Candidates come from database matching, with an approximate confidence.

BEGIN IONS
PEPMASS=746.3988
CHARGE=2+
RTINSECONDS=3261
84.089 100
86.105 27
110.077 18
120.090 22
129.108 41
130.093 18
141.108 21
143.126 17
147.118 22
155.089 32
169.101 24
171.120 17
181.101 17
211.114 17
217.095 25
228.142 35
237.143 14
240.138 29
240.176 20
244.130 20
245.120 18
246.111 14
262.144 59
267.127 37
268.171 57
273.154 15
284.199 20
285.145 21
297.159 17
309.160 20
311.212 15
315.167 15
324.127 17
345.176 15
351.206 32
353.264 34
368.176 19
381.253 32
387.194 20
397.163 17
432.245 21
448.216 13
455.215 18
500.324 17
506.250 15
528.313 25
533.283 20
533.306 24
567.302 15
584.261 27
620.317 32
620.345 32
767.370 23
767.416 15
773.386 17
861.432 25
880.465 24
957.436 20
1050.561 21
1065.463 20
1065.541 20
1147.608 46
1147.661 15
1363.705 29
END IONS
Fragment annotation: 147.118 y1+ +K | 262.144 y2+ +D | 432.245 y4+ +GL | 533.283 y5+ +T | 620.317 y6+ +S | 767.416 y7+ +F | 880.465 y8+ +L | 1050.561 y10+ +GL | 1147.661 y11+ +P | 1363.705 y13+ +SE | 345.176 b3+ +KSE | 244.130 y2-H2O+ | 245.120 y2-NH3+
Ranked matches:
#1 KSEPGLLFSTGLDK, 0.99
Chemical formula: C67H110N16O22 | Monoisotopic mass: 1490.7981 Da | Precursor error: -10.1 ppm | Explained intensity: 20% | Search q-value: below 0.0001 | Neutral mass: 1490.783 Da | Residues whose order the peaks leave open: S2-E3, G5-L6, G11-L12

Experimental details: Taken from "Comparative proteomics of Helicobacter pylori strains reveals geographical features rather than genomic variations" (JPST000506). Recorded for this sample: organism: Helicobacter pylori. Proteins were proteolysed with trypsin.